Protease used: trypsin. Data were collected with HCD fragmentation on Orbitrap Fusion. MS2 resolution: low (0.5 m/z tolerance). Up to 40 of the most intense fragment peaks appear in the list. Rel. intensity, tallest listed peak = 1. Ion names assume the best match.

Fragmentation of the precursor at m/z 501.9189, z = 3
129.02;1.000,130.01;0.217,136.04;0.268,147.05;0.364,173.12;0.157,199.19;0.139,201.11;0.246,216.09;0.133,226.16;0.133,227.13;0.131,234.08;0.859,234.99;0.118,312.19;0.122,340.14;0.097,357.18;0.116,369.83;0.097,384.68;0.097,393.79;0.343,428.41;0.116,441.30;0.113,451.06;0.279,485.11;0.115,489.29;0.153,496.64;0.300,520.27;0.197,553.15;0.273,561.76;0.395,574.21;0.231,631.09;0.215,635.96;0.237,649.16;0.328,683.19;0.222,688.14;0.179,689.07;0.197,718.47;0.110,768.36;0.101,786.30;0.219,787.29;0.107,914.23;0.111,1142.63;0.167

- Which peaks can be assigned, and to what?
  - y1-H2O, 129.02
- y1, 147.05
- a2 or y2-H2O, 216.09
- b2-H2O, 226.16
- y2, 234.08
- b3-NH3, 340.14
- b3, 357.18
- y7-H2O^2, 384.68
- y7^2, 393.79
- b7^2, 428.41
- y8-H2O^2 or b4-NH3, 441.30
- y5, 520.27
- y10^2, 574.21
- y11^2, 631.09
- b11^2, 635.96
- y6, 649.16
- y12^2, 688.14
- b6, 718.47
- y7, 786.30
- y7 M+1, 787.29

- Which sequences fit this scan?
  KDLTFLHEGNDSK
Est. probability: 99%

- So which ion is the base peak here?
  The peak at m/z 129.02 is y1-H2O: the last residue (K), charge 1+ after loss of water.